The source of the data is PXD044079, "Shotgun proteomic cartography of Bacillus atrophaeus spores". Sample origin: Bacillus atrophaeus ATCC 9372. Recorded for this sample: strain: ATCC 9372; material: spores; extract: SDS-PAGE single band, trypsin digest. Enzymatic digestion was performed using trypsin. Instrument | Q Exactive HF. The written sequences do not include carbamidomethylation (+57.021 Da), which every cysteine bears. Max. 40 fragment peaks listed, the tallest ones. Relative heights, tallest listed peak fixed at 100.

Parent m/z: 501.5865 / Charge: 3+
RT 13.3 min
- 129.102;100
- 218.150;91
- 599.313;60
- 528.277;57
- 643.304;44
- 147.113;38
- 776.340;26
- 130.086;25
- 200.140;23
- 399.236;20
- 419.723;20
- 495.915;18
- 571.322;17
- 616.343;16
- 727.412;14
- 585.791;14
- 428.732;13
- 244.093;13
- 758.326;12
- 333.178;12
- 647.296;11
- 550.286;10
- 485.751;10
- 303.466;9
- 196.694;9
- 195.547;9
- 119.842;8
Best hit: RLEEAKENEADAK [near certain, 99%]
Molecular formula: C61H103N19O25
Precursor error: +0.3 ppm
Bond coverage: 9 of 12
Species: Bacillus atrophaeus
Precursor neutral mass: 1501.738 Da
Explained peaks: 129.10 (y1-18); 130.09 (y1-17); 147.11 (y1); 200.14 (y2-18); 218.15 (y2); 244.09 (int. EN); 333.18 (y3); 399.24 (b3); 419.72 (b7-18^2); 428.73 (b7^2); 485.75 (b8^2); 495.92 (precursor-17^3); 528.28 (b4); 571.32 (a5); 585.79 (b10^2); 599.31 (b5); 643.30 (b11^2); 647.30 (y6); 727.41 (b6); 758.33 (y7-18); 776.34 (y7)